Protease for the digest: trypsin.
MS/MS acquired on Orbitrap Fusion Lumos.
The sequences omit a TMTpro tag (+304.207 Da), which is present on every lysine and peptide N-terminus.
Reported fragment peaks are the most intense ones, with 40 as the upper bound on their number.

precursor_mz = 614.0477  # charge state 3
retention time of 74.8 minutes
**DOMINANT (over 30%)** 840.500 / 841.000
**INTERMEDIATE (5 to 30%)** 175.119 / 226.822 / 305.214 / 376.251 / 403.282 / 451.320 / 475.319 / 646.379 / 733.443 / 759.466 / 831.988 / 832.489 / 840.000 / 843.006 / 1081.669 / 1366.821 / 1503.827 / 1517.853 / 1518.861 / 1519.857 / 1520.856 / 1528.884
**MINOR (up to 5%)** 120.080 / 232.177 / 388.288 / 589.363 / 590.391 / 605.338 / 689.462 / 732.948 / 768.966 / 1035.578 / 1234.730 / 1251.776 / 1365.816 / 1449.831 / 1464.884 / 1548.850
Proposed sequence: AVNGLFEVVKR
Posterior probability: 99%
Competing matches: -
PTMs: only the fixed ones
Calculated mass: 1839.1227 Da
Explained intensity: 24%
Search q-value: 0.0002
Observed mass: 1839.121 Da
What each peak is: 120.08 is immonium F; 175.12 is y1; 305.21 is cleaved tag; 376.25 is b1; 403.28 is y4^2+; 475.32 is b2; 589.36 is b3; 590.39 is y2-17; 646.38 is b4; 689.46 is y3-17; 732.95 is y10^2+; 733.44 is y10^2+ isotope; 759.47 is b5; 1035.58 is b7; 1081.67 is y6; 1251.78 is y8; 1365.82 is y9; 1366.82 is y9 isotope; 1464.88 is y10